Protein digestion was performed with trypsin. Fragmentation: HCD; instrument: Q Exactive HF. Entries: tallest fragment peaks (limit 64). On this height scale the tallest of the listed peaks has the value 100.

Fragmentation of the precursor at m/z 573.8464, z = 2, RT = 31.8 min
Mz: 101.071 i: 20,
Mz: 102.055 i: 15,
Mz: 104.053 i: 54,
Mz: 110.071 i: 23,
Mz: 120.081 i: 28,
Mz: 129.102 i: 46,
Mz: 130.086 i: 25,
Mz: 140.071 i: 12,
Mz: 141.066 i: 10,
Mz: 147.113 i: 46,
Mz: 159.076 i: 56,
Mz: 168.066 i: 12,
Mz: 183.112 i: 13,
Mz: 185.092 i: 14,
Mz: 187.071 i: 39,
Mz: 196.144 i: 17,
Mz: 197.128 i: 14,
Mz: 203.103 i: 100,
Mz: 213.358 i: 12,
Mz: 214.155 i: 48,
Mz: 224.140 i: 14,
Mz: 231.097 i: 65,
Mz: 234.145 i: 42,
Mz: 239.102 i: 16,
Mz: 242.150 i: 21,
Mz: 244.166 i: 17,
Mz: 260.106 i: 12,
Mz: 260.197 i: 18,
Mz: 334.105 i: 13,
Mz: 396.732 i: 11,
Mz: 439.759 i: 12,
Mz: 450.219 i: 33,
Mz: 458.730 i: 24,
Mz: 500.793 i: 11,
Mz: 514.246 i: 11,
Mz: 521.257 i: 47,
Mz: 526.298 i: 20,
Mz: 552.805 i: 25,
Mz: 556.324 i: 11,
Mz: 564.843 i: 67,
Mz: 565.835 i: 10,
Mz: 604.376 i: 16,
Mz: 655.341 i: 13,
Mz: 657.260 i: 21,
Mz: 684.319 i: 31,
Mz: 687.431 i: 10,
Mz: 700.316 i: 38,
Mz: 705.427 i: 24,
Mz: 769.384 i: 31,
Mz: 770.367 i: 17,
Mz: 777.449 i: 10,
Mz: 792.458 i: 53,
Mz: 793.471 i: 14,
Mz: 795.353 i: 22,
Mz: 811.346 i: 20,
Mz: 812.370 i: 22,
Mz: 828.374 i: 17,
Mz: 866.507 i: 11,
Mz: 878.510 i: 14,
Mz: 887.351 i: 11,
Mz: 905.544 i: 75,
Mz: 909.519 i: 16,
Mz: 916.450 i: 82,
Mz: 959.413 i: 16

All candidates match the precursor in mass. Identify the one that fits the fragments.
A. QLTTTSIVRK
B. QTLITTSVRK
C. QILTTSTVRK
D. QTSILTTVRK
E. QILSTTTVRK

Answer: E, QILSTTTVRK. b and y ions matched: 4 for A, 2 for B, 6 for C, 3 for D and 8 for E.

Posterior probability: 99%
Peak identities: 101.071 (a1); 129.102 (y1-H2O); 130.086 (y1-NH3); 147.113 (y1); 214.155 (a2); 224.140 (b2-H2O); 242.150 (b2); 396.732 (y7 2+); 500.793 (b9 2+); 564.843 (precursor-H2O 2+); 604.376 (y5); 705.427 (y6); 792.458 (y7); 905.544 (y8)
Further peaks fit a co-eluting peptide: DAM(ox)QYASESK [z=2] - 187.071 (b2); 234.145 (y2); 334.105 (b3); 450.219 (y4); 521.257 (y5); 684.319 (y6); 959.413 (y8)